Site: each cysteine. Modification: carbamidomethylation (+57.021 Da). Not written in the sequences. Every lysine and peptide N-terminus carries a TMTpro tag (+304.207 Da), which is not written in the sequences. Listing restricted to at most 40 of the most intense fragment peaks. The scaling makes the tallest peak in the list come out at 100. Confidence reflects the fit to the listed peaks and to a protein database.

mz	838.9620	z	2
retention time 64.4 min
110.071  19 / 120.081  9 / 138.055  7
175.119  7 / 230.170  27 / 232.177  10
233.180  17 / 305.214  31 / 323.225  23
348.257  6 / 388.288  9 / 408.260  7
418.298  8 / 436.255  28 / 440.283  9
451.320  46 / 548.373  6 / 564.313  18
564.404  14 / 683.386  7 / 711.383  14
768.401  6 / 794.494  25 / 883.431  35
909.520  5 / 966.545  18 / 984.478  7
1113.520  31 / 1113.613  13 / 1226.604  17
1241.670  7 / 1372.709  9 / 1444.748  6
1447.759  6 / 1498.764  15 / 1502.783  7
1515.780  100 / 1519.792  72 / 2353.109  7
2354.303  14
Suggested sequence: MQFGDTEIK, 99%
PTMs: only the fixed ones; Monoisotopic mass: 1675.9100 Da; Error: -0.4 ppm; Share of listed intensity explained: 47%; Measured neutral mass: 1675.909 Da; Stretches of unproven order: none
Interpreted peaks: y1 at 451.320; b5 at 883.431; intact tag at 305.214; b7 at 1113.520; b1 at 436.255; y4 at 794.494; b2 at 564.313; y6 at 966.545; b8 at 1226.604; y2 at 564.404; b3 at 711.383; y7 at 1113.613; immonium F at 120.081; a3 at 683.386; b6 at 984.478; y8 at 1241.670; a1 at 408.260; b4 at 768.401; y5 at 909.520

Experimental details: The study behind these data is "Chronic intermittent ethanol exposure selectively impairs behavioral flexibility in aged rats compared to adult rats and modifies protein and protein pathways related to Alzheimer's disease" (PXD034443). Taxonomy: Rattus norvegicus. Sample conditions: material: hippocampus; time: aged (70 weeks old at start); tmt mix: ethanol gavage and water gavage rats; fraction: 3. The sample was digested using trypsin. MS/MS acquired on Q Exactive HF.